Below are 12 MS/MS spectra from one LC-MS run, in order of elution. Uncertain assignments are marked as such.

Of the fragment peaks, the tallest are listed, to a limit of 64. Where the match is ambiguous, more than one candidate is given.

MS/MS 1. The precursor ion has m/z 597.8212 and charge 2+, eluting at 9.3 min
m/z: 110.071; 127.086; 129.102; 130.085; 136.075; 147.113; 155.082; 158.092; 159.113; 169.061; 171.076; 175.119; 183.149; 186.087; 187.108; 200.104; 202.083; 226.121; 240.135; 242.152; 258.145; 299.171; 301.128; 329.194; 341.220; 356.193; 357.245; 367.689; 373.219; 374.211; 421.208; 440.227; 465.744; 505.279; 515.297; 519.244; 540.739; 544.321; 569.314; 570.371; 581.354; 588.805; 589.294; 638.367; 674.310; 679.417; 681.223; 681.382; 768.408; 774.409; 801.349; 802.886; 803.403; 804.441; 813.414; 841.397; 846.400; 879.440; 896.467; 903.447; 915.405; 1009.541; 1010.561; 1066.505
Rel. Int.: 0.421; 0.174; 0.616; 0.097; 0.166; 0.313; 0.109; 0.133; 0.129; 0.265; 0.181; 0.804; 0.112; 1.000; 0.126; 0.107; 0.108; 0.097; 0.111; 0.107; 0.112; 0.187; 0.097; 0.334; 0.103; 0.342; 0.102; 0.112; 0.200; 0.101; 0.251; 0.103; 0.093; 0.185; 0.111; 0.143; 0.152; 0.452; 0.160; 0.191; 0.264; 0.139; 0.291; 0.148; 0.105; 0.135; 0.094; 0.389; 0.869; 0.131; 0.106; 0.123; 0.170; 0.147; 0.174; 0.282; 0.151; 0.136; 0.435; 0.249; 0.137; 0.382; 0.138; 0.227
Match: GQLQSHGIQAR
ID confidence: almost certain, 99%
Theoretical neutral mass: 1193.6265 Da; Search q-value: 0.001; Source protein: RNA-binding protein 10 (RBM10, A0A3Q1NN09); Location: 289-299
Marked peaks: 175.119 -> y1, 374.211 -> y3, 544.321 -> y5, 681.382 -> y6, 768.408 -> y7, 896.467 -> y8, 1009.541 -> y9, 505.279 -> y9^2+, 569.314 -> y10^2+, 186.087 -> b2, 299.171 -> b3, 879.440 -> y8-NH3, 440.227 -> y8-NH3^2+, 169.061 -> b2-NH3, 803.403 -> b8-H2O, 158.092 -> a2, 588.805 -> precursor-H2O^2+, 200.104 -> internal QA, 110.071 -> immonium H

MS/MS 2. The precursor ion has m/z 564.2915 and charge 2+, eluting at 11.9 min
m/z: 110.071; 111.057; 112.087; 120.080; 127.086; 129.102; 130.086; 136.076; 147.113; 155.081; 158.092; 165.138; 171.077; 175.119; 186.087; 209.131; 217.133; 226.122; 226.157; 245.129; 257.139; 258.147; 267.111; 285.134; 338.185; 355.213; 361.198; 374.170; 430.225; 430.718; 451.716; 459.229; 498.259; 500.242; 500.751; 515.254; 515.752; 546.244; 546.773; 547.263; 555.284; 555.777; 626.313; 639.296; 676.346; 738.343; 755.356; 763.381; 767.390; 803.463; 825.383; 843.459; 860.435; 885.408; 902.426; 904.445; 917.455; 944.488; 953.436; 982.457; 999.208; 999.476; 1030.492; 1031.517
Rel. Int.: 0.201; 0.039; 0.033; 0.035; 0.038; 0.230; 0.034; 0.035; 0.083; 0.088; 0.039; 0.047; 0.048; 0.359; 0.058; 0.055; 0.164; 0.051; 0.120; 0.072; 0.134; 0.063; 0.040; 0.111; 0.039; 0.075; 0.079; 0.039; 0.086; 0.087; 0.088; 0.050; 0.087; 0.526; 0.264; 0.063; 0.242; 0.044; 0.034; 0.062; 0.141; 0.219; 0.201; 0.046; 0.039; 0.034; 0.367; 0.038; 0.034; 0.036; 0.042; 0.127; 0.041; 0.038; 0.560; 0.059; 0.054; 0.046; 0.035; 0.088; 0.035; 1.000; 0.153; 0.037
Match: KPFEQHWR
ID confidence: almost certain, 99%
Theoretical neutral mass: 1126.5672 Da; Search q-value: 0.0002
Marked peaks: 175.119 -> y1, 361.198 -> y2, 498.259 -> y3, 626.313 -> y4, 755.356 -> y5, 902.426 -> y6, 451.716 -> y6^2+, 999.476 -> y7, 500.242 -> y7^2+, 226.157 -> b2, 767.390 -> b6, 158.092 -> y1-NH3, 885.408 -> y6-NH3, 982.457 -> y7-NH3, 209.131 -> b2-NH3, 355.213 -> b3-H2O, 555.284 -> precursor-H2O^2+, 555.777 -> precursor-NH3^2+, 217.133 -> internal PF-CO, 245.129 -> internal PF, 374.170 -> internal PFE, 110.071 -> immonium H, 112.087 -> immonium R-NH3, 120.080 -> immonium F

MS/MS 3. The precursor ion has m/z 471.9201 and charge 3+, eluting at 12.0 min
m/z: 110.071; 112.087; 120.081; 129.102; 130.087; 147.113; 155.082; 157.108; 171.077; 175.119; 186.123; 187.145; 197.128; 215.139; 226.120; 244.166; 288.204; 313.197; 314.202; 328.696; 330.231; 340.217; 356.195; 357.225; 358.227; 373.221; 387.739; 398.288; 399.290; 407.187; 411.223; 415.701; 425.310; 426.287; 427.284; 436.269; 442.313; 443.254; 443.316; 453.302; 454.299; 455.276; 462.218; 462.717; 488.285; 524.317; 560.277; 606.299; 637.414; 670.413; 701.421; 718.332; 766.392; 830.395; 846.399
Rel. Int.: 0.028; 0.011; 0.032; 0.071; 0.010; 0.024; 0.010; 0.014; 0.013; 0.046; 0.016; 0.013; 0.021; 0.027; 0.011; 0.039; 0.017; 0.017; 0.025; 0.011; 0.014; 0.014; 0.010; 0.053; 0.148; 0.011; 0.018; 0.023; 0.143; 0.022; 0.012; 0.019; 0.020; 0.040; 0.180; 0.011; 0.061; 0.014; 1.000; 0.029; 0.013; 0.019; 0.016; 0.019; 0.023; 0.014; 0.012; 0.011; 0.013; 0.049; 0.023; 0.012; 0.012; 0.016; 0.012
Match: RAQVLGASEEPTR
ID confidence: highly likely, 90%
Theoretical neutral mass: 1412.7372 Da; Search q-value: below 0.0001; Source protein: Basement membrane-specific heparan sulfate proteoglycan core protein (HSPG2, A0AAA9TDR0); Location: 941-953
Marked peaks: 175.119 -> y1, 373.221 -> y3, 718.332 -> y6, 846.399 -> y8, 455.276 -> b4, 313.197 -> b6^2+, 157.108 -> y1-H2O, 356.195 -> y3-NH3, 112.087 -> immonium R-NH3

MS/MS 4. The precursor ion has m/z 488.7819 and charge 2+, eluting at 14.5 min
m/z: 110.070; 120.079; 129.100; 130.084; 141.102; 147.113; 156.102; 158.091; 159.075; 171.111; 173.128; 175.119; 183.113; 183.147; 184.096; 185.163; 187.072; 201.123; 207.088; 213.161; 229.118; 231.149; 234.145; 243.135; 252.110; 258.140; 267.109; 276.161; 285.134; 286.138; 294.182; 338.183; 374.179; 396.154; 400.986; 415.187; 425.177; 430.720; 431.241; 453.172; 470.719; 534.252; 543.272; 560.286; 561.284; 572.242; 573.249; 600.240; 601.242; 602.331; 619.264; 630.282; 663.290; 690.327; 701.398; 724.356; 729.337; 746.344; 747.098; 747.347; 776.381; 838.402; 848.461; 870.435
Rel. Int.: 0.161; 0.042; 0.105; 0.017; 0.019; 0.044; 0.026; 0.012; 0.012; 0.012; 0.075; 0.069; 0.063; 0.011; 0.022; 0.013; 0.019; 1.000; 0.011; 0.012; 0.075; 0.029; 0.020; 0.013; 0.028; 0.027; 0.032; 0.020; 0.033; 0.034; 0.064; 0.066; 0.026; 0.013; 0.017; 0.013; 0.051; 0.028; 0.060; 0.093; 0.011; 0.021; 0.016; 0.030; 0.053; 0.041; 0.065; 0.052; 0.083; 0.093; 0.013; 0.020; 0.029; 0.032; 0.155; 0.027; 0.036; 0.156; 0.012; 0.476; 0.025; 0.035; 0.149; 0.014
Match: KFVGLQER
ID confidence: highly likely, 90%
Theoretical neutral mass: 975.5502 Da; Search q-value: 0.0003; Source protein: Epoxide hydrolase 1 (EPHX1, A0A3Q1M9R4); Location: 502-509
Marked peaks: 175.119 -> y1, 602.331 -> y5, 701.398 -> y6, 848.461 -> y7, 158.091 -> y1-NH3, 415.187 -> y3-NH3, 120.079 -> immonium F
Another precursor seems to contribute: DLGEEHFK [z=2] - 147.113 -> y1, 229.118 -> b2, 286.138 -> b3, 294.182 -> y2, 431.241 -> y3, 560.286 -> y4, 746.344 -> y6

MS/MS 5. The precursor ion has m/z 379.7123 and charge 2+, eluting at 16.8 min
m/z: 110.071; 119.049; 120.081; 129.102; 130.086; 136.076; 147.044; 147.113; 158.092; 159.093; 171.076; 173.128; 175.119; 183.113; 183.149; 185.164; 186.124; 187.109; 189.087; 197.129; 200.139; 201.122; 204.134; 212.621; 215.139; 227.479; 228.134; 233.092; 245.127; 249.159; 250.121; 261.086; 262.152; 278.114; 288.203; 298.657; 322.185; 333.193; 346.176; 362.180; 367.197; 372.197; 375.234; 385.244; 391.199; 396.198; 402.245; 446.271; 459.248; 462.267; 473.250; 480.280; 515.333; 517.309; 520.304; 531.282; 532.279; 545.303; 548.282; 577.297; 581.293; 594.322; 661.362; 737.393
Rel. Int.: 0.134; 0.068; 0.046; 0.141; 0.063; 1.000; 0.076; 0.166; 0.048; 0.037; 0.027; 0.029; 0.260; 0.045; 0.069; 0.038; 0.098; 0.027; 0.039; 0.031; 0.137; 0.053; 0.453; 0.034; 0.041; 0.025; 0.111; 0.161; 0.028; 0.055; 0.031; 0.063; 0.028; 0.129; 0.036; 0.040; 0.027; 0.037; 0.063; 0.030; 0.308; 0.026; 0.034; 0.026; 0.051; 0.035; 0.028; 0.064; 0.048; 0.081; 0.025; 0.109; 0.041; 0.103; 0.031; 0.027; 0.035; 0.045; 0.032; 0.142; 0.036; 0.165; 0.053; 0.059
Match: NLPTASR
ID confidence: highly likely, 85%
Competing matches: something unlisted [less likely, 15%]
Theoretical neutral mass: 757.4083 Da; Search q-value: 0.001; Source protein: RAD50-interacting protein 1 (RINT1, Q08DT8); Location: 495-501
Marked peaks: 175.119 -> y1, 262.152 -> y2, 333.193 -> y3, 531.282 -> y5, 228.134 -> b2, 158.092 -> y1-NH3, 245.127 -> y2-NH3, 200.139 -> a2

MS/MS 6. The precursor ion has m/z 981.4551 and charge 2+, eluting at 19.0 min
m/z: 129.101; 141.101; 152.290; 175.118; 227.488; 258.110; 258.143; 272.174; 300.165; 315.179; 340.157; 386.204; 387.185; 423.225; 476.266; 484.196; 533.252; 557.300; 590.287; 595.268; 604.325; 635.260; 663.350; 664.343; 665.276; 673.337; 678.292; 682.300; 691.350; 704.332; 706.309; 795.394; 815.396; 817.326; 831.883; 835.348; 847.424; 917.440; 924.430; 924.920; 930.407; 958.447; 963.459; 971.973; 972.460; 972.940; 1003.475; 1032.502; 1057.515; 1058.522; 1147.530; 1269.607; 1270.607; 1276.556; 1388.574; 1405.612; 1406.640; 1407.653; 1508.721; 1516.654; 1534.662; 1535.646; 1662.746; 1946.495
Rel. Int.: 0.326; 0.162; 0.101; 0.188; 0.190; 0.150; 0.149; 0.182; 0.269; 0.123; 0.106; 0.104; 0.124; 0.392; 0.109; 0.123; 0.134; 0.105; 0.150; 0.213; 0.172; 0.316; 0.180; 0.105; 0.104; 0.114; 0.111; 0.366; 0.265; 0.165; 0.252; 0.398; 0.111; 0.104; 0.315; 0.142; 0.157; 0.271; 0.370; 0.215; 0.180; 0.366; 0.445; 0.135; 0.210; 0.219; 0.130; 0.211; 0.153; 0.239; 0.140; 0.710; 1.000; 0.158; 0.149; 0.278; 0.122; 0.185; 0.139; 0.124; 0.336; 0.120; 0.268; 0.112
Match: LWKEEEDGQWKEEQK
ID confidence: highly likely, 90%
Theoretical neutral mass: 1960.9167 Da; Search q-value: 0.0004; Source protein: Protein SEC13 homolog (SEC13, Q3ZCC9); Location: 193-207
Marked peaks: 533.252 -> y4, 847.424 -> y6, 1032.502 -> y8, 1147.530 -> y9, 1276.556 -> y10, 1405.612 -> y11, 1534.662 -> y12, 1662.746 -> y13, 831.883 -> y13^2+, 924.920 -> y14^2+, 300.165 -> b2, 557.300 -> b4, 815.396 -> b6, 930.407 -> b7, 129.101 -> y1-H2O, 258.143 -> y2-NH3, 386.204 -> y3-H2O, 387.185 -> y3-NH3, 958.447 -> y7-NH3, 1388.574 -> y11-NH3, 1516.654 -> y12-H2O, 272.174 -> a2, 972.460 -> precursor-H2O^2+, 972.940 -> precursor-NH3^2+

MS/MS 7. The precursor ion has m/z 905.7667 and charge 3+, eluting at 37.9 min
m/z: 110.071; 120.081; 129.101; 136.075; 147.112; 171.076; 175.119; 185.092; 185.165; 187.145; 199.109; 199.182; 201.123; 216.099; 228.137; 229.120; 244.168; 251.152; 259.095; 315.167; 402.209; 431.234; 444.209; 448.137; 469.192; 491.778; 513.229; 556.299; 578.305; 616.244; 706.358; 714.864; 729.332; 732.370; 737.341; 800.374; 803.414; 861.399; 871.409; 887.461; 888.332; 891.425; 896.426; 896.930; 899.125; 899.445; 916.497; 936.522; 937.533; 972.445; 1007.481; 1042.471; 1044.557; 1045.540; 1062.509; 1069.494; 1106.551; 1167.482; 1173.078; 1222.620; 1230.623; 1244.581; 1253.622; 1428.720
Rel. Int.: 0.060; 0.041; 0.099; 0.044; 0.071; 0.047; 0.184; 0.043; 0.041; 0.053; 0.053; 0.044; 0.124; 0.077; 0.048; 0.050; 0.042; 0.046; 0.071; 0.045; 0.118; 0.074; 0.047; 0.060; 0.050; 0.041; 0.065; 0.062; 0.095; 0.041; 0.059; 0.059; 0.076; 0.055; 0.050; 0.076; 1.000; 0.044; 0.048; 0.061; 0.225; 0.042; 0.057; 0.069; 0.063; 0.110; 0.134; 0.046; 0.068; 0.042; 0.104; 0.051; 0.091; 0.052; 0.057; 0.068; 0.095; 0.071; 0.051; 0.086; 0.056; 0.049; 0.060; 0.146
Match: EVEEELAASGGQSPTGEQIPQFQQR
ID confidence: almost certain, 99%
Theoretical neutral mass: 2714.2784 Da; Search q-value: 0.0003; Source protein: Microtubule actin crosslinking factor 1 (MACF1, A0AAA9T0L5); Location: 5686-5710
Marked peaks: 175.119 -> y1, 431.234 -> y3, 578.305 -> y4, 706.358 -> y5, 803.414 -> y6, 402.209 -> y6^2+, 916.497 -> y7, 1044.557 -> y8, 1230.623 -> y10, 1428.720 -> y12, 714.864 -> y12^2+, 229.120 -> b2, 616.244 -> b5, 729.332 -> b6, 800.374 -> b7, 871.409 -> b8, 469.192 -> b4-H2O, 201.123 -> a2, 185.092 -> internal SP, 199.109 -> internal PT, 216.099 -> internal QS, 513.229 -> internal PTGEQ, 120.081 -> immonium F

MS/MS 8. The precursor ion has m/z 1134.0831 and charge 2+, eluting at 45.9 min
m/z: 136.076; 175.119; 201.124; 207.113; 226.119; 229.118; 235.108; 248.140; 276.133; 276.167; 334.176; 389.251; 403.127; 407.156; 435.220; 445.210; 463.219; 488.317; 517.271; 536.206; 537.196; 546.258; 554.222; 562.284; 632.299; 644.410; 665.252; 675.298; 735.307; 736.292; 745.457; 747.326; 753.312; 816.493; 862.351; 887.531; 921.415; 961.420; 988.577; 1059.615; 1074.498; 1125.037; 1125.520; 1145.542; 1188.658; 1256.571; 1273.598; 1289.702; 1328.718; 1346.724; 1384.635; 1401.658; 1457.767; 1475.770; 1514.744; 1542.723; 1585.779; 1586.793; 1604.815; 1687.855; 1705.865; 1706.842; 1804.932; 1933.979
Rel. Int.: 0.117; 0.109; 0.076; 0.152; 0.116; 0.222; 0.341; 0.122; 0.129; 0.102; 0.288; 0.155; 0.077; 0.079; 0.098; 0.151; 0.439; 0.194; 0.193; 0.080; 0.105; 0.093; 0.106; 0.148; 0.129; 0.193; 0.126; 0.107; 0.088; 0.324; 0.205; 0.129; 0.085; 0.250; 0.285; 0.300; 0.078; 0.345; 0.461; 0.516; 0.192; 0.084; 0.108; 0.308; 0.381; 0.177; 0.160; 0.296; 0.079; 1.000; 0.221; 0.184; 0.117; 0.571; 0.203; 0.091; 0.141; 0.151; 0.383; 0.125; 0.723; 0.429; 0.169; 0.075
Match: SFVEVTEEGTEATAATGVVITR
ID confidence: highly likely, 90%
Theoretical neutral mass: 2266.1329 Da; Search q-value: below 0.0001; Source protein: LOC511106 protein (LOC511106, A8E4Q3); Location: 332-353
Marked peaks: 175.119 -> y1, 276.167 -> y2, 389.251 -> y3, 488.317 -> y4, 644.410 -> y6, 745.457 -> y7, 816.493 -> y8, 887.531 -> y9, 988.577 -> y10, 1059.615 -> y11, 1188.658 -> y12, 1289.702 -> y13, 1346.724 -> y14, 1475.770 -> y15, 1604.815 -> y16, 1705.865 -> y17, 1804.932 -> y18, 1933.979 -> y19, 235.108 -> b2, 334.176 -> b3, 463.219 -> b4, 562.284 -> b5, 921.415 -> b8, 1328.718 -> y14-H2O, 1457.767 -> y15-H2O, 1586.793 -> y16-H2O, 1687.855 -> y17-H2O, 445.210 -> b4-H2O, 207.113 -> a2, 201.124 -> internal VT, 229.118 -> internal VE
Another precursor seems to contribute: QFYDQALQQAIVDDDANNAK [z=2] - 276.133 -> b2, 517.271 -> y5, 554.222 -> b4, 632.299 -> y6, 747.326 -> y7, 862.351 -> y8, 961.420 -> y9, 1145.542 -> y11, 1273.598 -> y12, 1401.658 -> y13, 1514.744 -> y14, 1585.779 -> y15

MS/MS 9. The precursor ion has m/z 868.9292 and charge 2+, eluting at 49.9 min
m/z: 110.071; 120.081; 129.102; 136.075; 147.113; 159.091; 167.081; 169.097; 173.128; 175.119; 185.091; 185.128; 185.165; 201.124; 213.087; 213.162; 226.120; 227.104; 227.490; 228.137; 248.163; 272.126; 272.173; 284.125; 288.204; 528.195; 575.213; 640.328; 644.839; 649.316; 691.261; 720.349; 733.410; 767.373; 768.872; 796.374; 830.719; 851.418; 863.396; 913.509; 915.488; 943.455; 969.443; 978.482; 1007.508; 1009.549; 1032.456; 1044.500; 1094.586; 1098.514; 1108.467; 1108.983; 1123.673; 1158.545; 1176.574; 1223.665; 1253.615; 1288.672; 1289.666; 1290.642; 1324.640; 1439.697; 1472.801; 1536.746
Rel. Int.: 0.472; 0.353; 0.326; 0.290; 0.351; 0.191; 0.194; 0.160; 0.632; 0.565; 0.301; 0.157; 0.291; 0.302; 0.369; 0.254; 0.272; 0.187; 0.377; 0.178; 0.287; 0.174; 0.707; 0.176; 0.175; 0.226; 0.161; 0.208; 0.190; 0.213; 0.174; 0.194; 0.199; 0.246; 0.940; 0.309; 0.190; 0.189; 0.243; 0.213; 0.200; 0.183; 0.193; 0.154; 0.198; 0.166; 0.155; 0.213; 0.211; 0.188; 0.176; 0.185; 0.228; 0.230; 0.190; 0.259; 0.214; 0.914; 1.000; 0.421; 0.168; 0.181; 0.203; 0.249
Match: SLPDAEDYIKDLETK
ID confidence: almost certain, 99%
Theoretical neutral mass: 1735.8516 Da; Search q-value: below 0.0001; Source protein: Cartilage-associated protein (CRTAP, E1BJ75); Location: 190-204
Marked peaks: 147.113 -> y1, 248.163 -> y2, 733.410 -> y6, 1009.549 -> y8, 1253.615 -> y10, 1439.697 -> y12, 720.349 -> y12^2+, 1536.746 -> y13, 768.872 -> y13^2+, 201.124 -> b2, 129.102 -> y1-H2O, 173.128 -> a2, 284.125 -> internal PDA, 528.195 -> internal PDAED, 691.261 -> internal PDAEDY, 136.075 -> immonium Y

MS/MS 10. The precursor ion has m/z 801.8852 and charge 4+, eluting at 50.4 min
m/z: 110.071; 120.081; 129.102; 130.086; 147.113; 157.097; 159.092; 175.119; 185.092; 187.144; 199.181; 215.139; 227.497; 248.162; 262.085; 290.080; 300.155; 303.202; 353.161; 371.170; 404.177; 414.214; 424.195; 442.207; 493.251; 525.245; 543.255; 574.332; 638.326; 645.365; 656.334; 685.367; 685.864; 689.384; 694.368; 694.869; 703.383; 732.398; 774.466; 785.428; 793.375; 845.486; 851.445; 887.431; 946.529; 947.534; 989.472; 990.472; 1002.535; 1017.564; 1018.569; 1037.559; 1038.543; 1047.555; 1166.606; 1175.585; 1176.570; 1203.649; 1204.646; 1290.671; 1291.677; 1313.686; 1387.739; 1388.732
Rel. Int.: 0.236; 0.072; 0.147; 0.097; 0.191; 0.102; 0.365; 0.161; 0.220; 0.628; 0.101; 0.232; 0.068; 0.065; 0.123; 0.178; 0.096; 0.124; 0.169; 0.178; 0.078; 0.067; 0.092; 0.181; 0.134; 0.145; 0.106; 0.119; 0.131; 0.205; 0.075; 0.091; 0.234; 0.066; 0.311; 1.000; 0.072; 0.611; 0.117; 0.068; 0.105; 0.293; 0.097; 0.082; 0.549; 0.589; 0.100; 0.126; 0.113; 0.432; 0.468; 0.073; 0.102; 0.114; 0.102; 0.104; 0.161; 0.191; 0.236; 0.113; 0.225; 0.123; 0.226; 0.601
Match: GMGWIHFSSEEELHNALQQENHVIDGVK
ID confidence: about even, 60%
Competing matches: something unlisted [about even, 40%]
Marked peaks: 147.113 -> y1, 303.202 -> y3, 851.445 -> y15^2+, 887.431 -> y23^3+, 129.102 -> y1-H2O, 130.086 -> y1-NH3, 110.071 -> immonium H, 120.081 -> immonium F, 159.092 -> immonium W

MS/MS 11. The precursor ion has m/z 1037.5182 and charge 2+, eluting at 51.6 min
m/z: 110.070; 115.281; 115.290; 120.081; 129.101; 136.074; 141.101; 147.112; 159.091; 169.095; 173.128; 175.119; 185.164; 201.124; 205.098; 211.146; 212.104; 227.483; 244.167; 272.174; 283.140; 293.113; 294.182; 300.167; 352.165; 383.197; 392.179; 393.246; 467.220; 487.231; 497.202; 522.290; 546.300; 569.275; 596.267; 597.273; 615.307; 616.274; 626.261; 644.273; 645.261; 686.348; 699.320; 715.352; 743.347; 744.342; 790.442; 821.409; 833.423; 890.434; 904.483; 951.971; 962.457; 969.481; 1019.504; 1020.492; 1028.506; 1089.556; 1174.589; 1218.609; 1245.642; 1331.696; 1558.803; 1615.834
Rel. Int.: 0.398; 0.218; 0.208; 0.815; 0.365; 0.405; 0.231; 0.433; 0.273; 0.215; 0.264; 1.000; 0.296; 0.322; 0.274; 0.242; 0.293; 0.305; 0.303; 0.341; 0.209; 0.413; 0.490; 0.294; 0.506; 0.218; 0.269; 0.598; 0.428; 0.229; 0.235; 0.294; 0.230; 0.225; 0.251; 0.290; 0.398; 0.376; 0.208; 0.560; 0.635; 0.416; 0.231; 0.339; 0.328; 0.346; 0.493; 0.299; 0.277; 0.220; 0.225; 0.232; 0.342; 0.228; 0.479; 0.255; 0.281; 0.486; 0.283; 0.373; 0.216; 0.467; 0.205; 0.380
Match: VGGGGMGGGLLENANPLIYER
ID confidence: highly likely, 90%
Theoretical neutral mass: 2073.0313 Da; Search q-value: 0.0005; Source protein: Cytosolic iron-sulfur assembly component 2B (CIAO2B, E1BC22); Location: 2-22
Marked peaks: 175.119 -> y1, 467.220 -> y3, 790.442 -> y6, 904.483 -> y7, 1089.556 -> y9, 1218.609 -> y10, 1331.696 -> y11, 1558.803 -> y14, 1615.834 -> y15, 743.347 -> b10, 129.101 -> a2, 715.352 -> a10, 1028.506 -> precursor-H2O^2+, 283.140 -> internal ANP, 136.074 -> immonium Y

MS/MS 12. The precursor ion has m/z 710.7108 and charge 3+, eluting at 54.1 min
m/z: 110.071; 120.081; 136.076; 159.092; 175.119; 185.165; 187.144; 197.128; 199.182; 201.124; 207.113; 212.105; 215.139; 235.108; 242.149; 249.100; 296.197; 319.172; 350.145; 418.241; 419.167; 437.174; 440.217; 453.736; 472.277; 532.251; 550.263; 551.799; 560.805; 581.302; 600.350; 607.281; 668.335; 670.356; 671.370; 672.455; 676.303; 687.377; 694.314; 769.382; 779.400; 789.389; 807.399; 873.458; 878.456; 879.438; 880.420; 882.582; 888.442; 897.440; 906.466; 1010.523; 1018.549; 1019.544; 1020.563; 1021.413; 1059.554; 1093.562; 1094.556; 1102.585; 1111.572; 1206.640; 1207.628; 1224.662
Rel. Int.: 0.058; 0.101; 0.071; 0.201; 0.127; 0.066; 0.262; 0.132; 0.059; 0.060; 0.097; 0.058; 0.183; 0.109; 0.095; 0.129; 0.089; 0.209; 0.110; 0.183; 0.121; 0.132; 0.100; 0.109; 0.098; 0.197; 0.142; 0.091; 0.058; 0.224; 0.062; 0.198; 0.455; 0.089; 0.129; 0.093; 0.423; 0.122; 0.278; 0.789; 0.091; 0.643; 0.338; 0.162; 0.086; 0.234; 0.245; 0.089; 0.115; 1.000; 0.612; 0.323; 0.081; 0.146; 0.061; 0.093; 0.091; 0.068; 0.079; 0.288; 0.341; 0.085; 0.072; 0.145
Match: [-17.0265]-QHTSLGSLVLTIQTSYVGSR
ID confidence: almost certain, 99%
Theoretical neutral mass: 2129.1117 Da; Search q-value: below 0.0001; Source protein: Alpha-2-macroglobulin like 1 (A2ML1, F1MB32); Location: 1344-1363
Marked peaks: 175.119 -> y1, 319.172 -> y3, 418.241 -> y4, 581.302 -> y5, 668.335 -> y6, 769.382 -> y7, 897.440 -> y8, 1010.523 -> y9, 1111.572 -> y10, 1224.662 -> y11, 249.100 -> b2, 350.145 -> b3, 437.174 -> b4, 550.263 -> b5, 607.281 -> b6, 694.314 -> b7, 807.399 -> b8, 906.466 -> b9, 453.736 -> b9^2+, 1019.544 -> b10, 560.805 -> b11^2+, 879.438 -> y8-H2O, 880.420 -> y8-NH3, 440.217 -> y8-H2O^2+, 1093.562 -> y10-H2O, 1094.556 -> y10-NH3, 1206.640 -> y11-H2O, 1207.628 -> y11-NH3, 419.167 -> b4-H2O, 532.251 -> b5-H2O, 676.303 -> b7-H2O, 789.389 -> b8-H2O, 1102.585 -> b11-H2O, 551.799 -> b11-H2O^2+, 779.400 -> a8, 187.144 -> internal LT-CO, 197.128 -> internal LT-H2O, 201.124 -> internal SL, 215.139 -> internal LT, 242.149 -> internal IQ, 110.071 -> immonium H, 136.076 -> immonium Y

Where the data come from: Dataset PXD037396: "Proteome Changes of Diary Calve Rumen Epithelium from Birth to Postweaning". The specimen is from Bos taurus. Conditions of this sample: strain: Holstein; material: rumen epithelium. The digesting enzyme was trypsin. Fragmentation by HCD; spectra measured on Q Exactive HF.